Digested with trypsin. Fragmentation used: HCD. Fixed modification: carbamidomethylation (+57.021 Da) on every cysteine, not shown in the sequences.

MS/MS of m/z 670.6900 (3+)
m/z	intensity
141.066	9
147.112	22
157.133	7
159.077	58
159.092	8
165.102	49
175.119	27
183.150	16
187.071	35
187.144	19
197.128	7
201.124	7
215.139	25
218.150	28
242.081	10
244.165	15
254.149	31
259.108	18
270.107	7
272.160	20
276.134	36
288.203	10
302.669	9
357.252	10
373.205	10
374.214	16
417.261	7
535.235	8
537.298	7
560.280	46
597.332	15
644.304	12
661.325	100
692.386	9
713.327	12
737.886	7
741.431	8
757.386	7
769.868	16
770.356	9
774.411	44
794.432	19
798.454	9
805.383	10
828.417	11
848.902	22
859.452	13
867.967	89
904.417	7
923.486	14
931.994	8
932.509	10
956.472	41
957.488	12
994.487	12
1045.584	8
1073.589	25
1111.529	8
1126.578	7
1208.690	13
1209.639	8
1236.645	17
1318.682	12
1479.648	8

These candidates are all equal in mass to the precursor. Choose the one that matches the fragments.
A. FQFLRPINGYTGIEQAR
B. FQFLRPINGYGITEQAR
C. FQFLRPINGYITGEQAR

C. For the b and y ions, the match counts are 14 for A, 14 for B and 16 for C.

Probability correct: 99%
Peak annotations:
141.066  internal TG-H2O
159.077  internal TG
175.119  y1
187.071  internal GE
187.144  internal IT-CO
197.128  internal IT-H2O
215.139  internal IT
254.149  internal ITG-H2O
259.108  b2-NH3
272.160  internal ITG
276.134  b2
374.214  y3
417.261  internal FLR
537.298  b9++
560.280  y5
644.304  y6-NH3
661.325  y6
692.386  b5
737.886  y13++
757.386  y7-NH3
774.411  y7
794.432  y14++
859.452  y15-NH3++
867.967  y15++
923.486  y16-NH3++
931.994  y16++
994.487  y9
1073.589  b9
1236.645  b10
1318.682  y12